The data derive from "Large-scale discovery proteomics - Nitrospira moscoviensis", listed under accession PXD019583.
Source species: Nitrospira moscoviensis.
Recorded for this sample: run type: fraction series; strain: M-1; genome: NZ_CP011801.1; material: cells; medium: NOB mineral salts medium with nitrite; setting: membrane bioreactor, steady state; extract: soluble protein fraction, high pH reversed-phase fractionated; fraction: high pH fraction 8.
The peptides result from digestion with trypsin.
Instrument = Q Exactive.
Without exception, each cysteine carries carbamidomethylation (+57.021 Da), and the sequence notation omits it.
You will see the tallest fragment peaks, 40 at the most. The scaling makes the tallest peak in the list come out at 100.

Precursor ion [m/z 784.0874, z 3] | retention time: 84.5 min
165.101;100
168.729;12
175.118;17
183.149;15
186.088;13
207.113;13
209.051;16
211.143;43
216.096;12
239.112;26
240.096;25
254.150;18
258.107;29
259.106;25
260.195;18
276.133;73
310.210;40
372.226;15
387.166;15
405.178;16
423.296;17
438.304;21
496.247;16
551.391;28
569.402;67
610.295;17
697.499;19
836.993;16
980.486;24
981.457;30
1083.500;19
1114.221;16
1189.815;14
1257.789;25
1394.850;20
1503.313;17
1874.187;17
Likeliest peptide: FQEQFFEHGVQYLKPLVLK (90%)
Molecular formula: C114H168N26O28
Calculated monoisotopic mass: 2349.2521 Da
Precursor mass error: -5.0 ppm
Explained intensity: 39%
Bonds covered: 7 of 18
Protein match: RNA polymerase, sigma-54 (Sigma N) factor (rpoN, A0A0K2G9L8)
Protein's organism: Nitrospira moscoviensis
Precursor neutral mass: 2349.240 Da
Ion assignments:
165.101;100 <?>
168.729;12 <?>
175.118;17 <?>
183.149;15 <?>
186.088;13 <?>
207.113;13 <?>
209.051;16 <?>
211.143;43 <?>
216.096;12 <?>
239.112;26 <?>
240.096;25 <?>
254.150;18 <?>
258.107;29 <?>
259.106;25 <b2-NH3>
260.195;18 <y2>
276.133;73 <b2>
310.210;40 <PLV internal>
372.226;15 <?>
387.166;15 <b3-H2O>
405.178;16 <b3>
423.296;17 <PLVL internal>
438.304;21 <KPLV internal>
496.247;16 <?>
551.391;28 <?>
569.402;67 <y5>
610.295;17 <?>
697.499;19 <y6>
836.993;16 <?>
980.486;24 <?>
981.457;30 <?>
1083.500;19 <?>
1114.221;16 <?>
1189.815;14 <?>
1257.789;25 <y11>
1394.850;20 <y12>
1503.313;17 <?>
1874.187;17 <?>